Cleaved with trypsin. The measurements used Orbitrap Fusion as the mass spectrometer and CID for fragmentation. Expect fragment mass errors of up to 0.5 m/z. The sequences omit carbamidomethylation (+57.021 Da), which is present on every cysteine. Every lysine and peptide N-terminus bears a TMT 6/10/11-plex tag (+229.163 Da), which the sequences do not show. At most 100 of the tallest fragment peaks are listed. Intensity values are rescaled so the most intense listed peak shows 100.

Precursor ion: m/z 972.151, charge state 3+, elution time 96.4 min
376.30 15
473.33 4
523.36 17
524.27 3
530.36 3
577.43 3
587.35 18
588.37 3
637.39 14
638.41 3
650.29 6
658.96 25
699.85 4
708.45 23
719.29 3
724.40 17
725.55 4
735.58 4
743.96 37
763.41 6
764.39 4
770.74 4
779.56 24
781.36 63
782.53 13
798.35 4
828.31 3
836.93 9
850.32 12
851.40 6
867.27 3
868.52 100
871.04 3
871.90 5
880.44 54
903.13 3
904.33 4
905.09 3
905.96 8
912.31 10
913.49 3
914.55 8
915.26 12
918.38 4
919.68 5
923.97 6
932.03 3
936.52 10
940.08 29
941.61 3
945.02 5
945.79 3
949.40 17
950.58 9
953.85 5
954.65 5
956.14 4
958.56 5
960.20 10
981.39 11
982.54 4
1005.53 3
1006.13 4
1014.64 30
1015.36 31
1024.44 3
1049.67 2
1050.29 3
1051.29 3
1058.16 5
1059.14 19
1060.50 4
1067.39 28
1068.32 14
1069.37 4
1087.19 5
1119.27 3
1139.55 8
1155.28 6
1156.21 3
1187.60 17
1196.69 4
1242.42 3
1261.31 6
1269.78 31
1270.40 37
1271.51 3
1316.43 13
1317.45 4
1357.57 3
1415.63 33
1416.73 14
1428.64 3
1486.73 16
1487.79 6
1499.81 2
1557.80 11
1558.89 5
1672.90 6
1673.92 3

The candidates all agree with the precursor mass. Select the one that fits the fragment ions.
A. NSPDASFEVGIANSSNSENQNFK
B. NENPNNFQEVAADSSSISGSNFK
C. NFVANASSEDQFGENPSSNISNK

B, that is, NENPNNFQEVAADSSSISGSNFK.

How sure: 0.90
Annotation: 868.52 y6, 781.36 y5, 880.44 b14^2, 1270.40 b22^2, 743.96 b11^2, 1415.63 b10, 1015.36 b17-18^2, 1067.39 b18^2, 658.96 b9^2, 779.56 b12^2, 708.45 b10^2, 1059.14 y18^2, 587.35 b3, 724.40 y4, 1187.60 b8, 523.36 y2, 1486.73 b11, 376.30 y1, 1416.73 b10+i, 637.39 y3, 782.53 y5+i, 1557.80 b12, 912.31 b6, 836.93 b13^2, 1139.55 b20^2, 1487.79 b11+i, 763.41 y5-18, 1672.90 b13, 923.97 b15^2, 1558.89 b12+i, 798.35 b5, 473.33 b2, 725.55 y4+i, 1196.69 b21^2, 524.27 y2+i, 913.49 b6+i, 638.41 y3+i, 1673.92 b13+i, 1428.64 y12, 588.37 b3+i, 1499.81 y13